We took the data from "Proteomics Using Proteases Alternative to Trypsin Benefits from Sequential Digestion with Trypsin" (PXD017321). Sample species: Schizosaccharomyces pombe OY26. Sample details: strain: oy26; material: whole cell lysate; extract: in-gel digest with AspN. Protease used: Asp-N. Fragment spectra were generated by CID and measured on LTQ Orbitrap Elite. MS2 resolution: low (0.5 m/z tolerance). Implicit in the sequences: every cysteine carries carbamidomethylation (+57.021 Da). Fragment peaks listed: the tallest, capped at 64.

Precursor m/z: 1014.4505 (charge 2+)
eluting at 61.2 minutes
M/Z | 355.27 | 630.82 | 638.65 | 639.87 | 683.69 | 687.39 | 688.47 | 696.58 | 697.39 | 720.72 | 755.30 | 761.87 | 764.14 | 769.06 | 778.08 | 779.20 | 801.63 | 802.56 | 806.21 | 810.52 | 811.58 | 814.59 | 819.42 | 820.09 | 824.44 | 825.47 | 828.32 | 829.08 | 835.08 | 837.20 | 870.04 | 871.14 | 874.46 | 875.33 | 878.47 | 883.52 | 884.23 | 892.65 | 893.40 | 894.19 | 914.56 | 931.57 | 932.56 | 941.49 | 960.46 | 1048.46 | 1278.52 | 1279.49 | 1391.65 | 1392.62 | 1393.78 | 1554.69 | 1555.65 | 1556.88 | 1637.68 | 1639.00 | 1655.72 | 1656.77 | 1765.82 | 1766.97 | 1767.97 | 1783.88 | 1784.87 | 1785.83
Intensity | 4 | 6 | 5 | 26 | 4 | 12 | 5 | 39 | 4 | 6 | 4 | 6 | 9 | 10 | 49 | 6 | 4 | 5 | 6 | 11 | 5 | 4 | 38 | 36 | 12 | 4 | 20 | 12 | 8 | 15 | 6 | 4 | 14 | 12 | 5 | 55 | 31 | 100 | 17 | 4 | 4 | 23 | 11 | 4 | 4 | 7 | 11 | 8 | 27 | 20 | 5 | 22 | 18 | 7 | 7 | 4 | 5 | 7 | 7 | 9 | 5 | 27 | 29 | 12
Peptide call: DGVDNSHVSHTELYTQPE [very high, 99%]
PTMs: none
Calculated mass: 2026.8868 Da
Explained intensity: 60%
Protein: Fructose-bisphosphate aldolase (fba1, P36580)
Residues: 182-199
Precursor neutral mass: 2026.886 Da
Order taken from the database: D1-V8, S9-H10, T11-E12, P17-E18
Marked peaks:
- 355.27: y3-H2O+
- 639.87: b12++
- 696.58: b13++
- 778.08: b14++
- 806.21: b8-H2O+
- 819.42: b15-H2O++
- 824.44: b8+
- 825.47: b8+ M+1
- 870.04: y15-H2O++
- 883.52: b16-H2O++ or a9+
- 892.65: b16++
- 1048.46: b10+
- 1278.52: b12+
- 1279.49: b12+ M+1
- 1391.65: b13+
- 1392.62: b13+ M+1
- 1554.69: b14+
- 1555.65: b14+ M+1
- 1637.68: b15-H2O+
- 1655.72: b15+
- 1765.82: b16-H2O+
- 1766.97: b16-NH3+
- 1767.97: b16-NH3+ M+1
- 1783.88: b16+
- 1784.87: b16+ M+1